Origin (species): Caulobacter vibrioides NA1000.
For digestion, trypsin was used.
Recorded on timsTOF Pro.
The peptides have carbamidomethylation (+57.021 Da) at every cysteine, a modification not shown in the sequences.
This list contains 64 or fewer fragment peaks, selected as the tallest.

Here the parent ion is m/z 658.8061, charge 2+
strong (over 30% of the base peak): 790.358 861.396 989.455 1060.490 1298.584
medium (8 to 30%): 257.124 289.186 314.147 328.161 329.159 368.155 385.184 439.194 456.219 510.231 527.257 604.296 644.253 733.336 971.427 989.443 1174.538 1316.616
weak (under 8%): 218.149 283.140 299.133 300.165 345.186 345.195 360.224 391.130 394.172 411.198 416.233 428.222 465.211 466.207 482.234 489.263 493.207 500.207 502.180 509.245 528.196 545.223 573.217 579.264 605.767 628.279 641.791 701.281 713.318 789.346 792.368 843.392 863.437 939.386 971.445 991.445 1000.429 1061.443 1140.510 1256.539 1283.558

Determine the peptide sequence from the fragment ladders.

With m/z 658.8061 and charge 2+, the precursor has a neutral mass of 1315.598 Da.

y ions in order from the C-terminus, measured from water plus a proton (19.018):
y2 218.149: +199.131 = possibly A + K
y3 289.186: +71.037 = A
y4 360.224: +71.038 = A
y5 489.263: +129.039 = E
y6 604.296: +115.033 = D
y7 733.336: +129.040 = E
y8 790.358: +57.022 = G
y9 861.396: +71.038 = A
y10 989.455: +128.059 = Q
y11 1060.490: +71.035 = A
y12 1174.538: +114.048 = N
Gap from the last y ion to MH+: 142.07 = a mass that would fit A + A

b series (read from the N-terminus; start 1.007, a proton):
b? 257.124: +256.117 = a mass that would fit Q + Q
b? 328.161: +71.037 = A
b? 456.219: +128.058 = Q
b? 527.257: +71.038 = A
b? 713.318: +186.061 = possibly W, or A + D, or E + G

Result: [gap 142.07]NAQAGEDEAA[gap 199.131], incomplete where a mass is shown.

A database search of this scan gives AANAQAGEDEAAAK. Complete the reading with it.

Gap 142.07 -> AA (142.074)
Gap 199.131 -> AK (199.132)
The peptide's calculated mass is 1315.600 Da.

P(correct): 0.99
Peaks accounted for: 218.15 y2, 257.12 b3, 289.19 y3, 300.17 a4, 314.15 internal-NAQ, 328.16 b4, 360.22 y4, 385.18 internal-ANAQ, 428.22 a5, 439.19 b5-17, 456.22 b5, 489.26 y5, 509.25 b6-18, 510.23 b6-17, 527.26 b6, 579.26 y12-17^2, 604.30 y6, 713.32 b8, 733.34 y7, 790.36 y8, 843.39 y9-18, 861.40 y9, 939.39 b10-18, 971.45 y10-18, 989.46 y10, 1060.49 y11, 1174.54 y12